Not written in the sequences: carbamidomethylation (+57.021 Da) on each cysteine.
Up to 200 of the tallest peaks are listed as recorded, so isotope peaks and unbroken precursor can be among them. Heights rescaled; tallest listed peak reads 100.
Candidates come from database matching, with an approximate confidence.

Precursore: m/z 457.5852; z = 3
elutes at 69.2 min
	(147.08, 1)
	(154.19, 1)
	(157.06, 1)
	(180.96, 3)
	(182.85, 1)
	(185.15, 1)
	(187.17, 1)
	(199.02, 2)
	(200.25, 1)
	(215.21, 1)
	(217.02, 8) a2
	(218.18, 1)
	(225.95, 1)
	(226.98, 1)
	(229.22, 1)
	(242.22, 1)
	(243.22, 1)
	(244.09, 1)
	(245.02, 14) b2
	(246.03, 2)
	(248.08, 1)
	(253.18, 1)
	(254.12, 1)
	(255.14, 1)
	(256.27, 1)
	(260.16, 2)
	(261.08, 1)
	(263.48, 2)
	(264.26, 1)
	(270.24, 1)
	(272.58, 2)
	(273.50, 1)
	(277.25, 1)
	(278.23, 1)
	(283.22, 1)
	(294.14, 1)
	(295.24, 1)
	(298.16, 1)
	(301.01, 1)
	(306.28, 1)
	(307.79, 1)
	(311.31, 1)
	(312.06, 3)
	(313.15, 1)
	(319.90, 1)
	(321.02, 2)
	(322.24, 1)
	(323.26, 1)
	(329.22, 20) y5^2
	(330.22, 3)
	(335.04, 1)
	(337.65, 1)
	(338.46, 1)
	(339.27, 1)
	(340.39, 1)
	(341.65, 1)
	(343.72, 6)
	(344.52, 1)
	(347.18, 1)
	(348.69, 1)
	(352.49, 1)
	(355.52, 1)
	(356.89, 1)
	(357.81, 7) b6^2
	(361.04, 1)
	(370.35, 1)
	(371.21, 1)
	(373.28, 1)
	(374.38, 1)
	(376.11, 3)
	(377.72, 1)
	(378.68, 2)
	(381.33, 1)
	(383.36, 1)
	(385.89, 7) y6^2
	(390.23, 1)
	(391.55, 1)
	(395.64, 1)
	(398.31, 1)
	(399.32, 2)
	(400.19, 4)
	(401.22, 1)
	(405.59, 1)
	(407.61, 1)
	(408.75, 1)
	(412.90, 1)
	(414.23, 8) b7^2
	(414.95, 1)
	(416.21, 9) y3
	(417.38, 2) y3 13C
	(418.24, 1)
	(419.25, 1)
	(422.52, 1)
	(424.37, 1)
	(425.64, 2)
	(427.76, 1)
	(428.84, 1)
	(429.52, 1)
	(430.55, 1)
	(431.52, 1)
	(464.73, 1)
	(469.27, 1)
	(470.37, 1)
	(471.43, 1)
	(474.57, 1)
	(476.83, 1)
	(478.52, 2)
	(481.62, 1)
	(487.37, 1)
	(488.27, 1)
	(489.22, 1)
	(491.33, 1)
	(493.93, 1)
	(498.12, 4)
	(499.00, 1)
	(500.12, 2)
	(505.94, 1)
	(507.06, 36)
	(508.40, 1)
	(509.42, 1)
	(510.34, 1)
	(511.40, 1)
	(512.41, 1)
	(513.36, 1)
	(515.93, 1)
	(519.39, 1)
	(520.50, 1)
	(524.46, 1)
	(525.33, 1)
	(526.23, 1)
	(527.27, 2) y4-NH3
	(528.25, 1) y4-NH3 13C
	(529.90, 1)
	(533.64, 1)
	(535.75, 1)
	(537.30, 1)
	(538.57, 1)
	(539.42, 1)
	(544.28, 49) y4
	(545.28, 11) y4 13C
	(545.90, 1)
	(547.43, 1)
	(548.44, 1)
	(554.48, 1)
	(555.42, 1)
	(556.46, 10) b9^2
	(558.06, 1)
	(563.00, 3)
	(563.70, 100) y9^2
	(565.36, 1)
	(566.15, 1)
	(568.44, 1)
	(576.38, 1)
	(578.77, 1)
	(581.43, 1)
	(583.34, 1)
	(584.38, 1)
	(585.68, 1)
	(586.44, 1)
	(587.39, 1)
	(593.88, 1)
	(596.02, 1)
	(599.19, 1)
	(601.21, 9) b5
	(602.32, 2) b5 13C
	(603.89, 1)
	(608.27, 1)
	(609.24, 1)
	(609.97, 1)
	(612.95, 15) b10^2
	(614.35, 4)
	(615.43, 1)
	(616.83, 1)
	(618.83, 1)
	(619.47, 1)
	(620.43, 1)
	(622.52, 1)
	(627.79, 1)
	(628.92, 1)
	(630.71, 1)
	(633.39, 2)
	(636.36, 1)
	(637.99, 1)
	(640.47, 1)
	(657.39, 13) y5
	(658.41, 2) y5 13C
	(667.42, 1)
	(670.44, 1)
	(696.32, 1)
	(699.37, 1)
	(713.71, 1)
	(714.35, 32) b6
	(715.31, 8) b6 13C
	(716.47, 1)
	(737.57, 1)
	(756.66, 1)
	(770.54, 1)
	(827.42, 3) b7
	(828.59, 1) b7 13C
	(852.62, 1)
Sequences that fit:
- DEKPMIIQRLQ, probability 0.99
Molecular formula: C59H103N17O18S; Theoretical neutral mass: 1369.7388 Da; Backbone bonds with an ion: 7 of 10; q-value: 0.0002; Protein match: Alpha,alpha-trehalose-phosphate synthase [UDP-forming] (tps1, P40387); Residues: 75-85; Observed mass: 1369.734 Da; Order not shown by the fragments: D1-E2, K3-M5

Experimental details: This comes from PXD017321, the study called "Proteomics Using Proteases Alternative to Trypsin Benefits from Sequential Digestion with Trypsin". Organism: Schizosaccharomyces pombe OY26. The measurements used LTQ Orbitrap Elite as the mass spectrometer and CID for fragmentation. Low-resolution MS/MS; allow 0.5 m/z on fragment masses.